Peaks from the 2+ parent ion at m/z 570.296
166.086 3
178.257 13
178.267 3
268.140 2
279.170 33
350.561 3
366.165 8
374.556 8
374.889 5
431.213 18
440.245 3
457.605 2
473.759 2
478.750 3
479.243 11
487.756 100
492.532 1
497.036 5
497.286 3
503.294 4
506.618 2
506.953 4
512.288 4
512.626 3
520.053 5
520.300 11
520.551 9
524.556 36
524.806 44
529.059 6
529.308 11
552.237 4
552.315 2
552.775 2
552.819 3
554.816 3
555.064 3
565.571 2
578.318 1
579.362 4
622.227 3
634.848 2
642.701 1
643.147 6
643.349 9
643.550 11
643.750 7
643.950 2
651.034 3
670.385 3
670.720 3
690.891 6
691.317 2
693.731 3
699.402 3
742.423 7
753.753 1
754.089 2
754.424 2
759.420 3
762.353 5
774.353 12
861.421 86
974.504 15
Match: RYQDQAVLF
ID confidence: 0.60
Could also be: SSHHELAVLF, probability 0.30
Measured neutral mass: 1138.577 Da
Ion assignments, assuming the first:
y1+	166.086
y2+	279.170
b7++	431.213
b8-H2O++	478.750
b8-NH3++	479.243
b8++	487.756
b5+	691.317
b6+	762.353
b7+	861.421
b8+	974.504

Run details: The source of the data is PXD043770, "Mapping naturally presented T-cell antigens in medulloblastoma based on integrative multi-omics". Taxon: Homo sapiens. Recorded for this sample: material: brain tumor tissue; clinical group: medulloblastoma; extract: HLA class I immunoprecipitation (W6/32). The experiment did not involve protease digestion of the sample. MS/MS on Orbitrap Fusion Lumos, fragmentation by CID.